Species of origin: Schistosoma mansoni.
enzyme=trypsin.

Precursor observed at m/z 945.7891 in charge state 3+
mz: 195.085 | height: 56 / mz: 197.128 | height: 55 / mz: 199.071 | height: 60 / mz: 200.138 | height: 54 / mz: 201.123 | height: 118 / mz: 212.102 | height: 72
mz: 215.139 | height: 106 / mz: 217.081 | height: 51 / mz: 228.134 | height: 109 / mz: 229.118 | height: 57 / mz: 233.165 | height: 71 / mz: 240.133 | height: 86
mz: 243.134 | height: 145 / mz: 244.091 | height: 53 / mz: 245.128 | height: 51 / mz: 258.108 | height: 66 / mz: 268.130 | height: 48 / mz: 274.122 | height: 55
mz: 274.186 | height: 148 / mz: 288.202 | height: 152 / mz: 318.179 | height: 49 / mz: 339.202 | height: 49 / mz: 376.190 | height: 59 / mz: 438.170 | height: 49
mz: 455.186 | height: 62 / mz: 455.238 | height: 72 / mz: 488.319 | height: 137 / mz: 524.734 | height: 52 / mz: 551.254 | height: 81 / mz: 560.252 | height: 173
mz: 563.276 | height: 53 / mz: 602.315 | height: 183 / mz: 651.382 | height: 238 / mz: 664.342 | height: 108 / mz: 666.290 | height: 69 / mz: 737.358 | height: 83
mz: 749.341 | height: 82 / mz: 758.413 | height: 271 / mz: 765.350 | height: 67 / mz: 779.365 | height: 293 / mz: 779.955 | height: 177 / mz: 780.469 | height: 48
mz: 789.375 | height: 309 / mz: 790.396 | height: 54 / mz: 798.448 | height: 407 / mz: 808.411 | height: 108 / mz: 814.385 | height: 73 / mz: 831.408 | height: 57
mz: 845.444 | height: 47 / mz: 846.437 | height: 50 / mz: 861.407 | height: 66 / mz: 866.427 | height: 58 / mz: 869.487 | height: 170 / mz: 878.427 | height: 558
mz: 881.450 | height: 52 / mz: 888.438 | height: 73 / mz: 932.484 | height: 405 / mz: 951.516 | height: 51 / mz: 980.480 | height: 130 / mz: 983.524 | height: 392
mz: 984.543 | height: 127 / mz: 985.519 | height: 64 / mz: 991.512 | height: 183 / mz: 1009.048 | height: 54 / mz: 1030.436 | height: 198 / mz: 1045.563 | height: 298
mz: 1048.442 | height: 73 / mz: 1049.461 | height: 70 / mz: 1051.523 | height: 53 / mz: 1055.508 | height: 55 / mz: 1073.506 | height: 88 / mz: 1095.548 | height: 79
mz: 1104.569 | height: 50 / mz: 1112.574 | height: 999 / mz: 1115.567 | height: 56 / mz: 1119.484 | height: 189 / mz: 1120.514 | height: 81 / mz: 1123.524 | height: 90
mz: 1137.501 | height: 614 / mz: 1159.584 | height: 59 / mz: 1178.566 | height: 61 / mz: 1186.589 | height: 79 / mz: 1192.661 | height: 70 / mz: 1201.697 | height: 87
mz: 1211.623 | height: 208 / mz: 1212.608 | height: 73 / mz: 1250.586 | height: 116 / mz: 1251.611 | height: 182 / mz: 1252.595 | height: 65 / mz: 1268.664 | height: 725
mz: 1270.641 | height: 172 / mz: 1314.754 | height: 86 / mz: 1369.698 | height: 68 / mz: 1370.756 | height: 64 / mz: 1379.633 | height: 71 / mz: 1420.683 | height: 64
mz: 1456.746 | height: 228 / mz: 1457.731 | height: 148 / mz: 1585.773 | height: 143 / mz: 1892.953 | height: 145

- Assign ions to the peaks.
  y2 = 288.202, y4 = 488.319, y5 = 651.382, y6 = 798.448, y7 = 869.487, y8 = 983.524, y9 = 1112.574, y10 = 1211.623, y11 = 1268.664, y12 = 1369.698, y13 = 1456.746, y14 = 1585.773, b2 = 195.085, b4 = 455.238, b5 = 602.315, b6 = 749.341, b10 = 1137.501, b11 = 1250.586, b12 = 1379.633, y9-NH3 = 1095.548, b7-CH4SO = 814.385, b9-H2O = 1048.442, b9-H2O 2+ = 524.734, b10-CH4SO = 1073.506, b10-H2O = 1119.484, b10-H2O 2+ = 560.252, b11-CH4SO = 1186.589, internal ES-H2O = 199.071, internal SI = 201.123, internal LE-CO = 215.139, internal ES = 217.081, internal VE = 229.118, internal LE = 243.134, internal EN = 244.091, internal GLF = 318.179

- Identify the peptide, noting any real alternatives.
  HGLFFM[+15.9949]ETSALESTGVENAFYSILR
Estimated probability: 99%

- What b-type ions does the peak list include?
  b2, b4, b5, b6, b10, b11 and b12.

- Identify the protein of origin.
  Ras-related protein Rab-25 (A0AA82N7T2), residues 151 to 175; number of other genes with the same peptide: 2.

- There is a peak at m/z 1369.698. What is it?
  The ion at m/z 1369.698 is y12, corresponding to the last 12 residues (TGVENAFYSILR), charge 1+.